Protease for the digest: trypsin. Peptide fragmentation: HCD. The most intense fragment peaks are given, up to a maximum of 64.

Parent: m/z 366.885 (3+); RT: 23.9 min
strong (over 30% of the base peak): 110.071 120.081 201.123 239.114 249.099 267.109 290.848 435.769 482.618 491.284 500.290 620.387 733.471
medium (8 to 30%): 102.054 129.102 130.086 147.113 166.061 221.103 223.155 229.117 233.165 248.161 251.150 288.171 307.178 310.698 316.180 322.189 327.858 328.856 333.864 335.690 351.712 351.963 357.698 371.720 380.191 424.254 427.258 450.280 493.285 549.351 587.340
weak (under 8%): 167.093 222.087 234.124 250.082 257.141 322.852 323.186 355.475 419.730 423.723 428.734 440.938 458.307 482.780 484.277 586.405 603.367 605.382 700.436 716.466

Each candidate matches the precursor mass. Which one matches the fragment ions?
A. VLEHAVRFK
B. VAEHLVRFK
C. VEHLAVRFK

VEHLAVRFK, labeled C. Tally of matched b and y ions: 6 for A, 4 for B and 9 for C.

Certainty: 99%
Fragment assignments:
147.113,y1+
450.280,y3+
549.351,y4+
620.387,y5+
310.698,y5++
733.471,y6+
435.769,y7++
290.848,y7+++
500.290,y8++
333.864,y8+++
229.117,b2+
129.102,y1-H2O+
130.086,y1-NH3+
427.258,y7-NH3++
491.284,y8-H2O++
316.180,b6-H2O++
201.123,a2+
223.155,HL-CO internal
239.114,EH-CO internal
249.099,EH-H2O internal
251.150,HL internal
267.109,EH internal
322.189,HLA internal
380.191,EHL internal
102.054,imm. E
110.071,imm. H
120.081,imm. F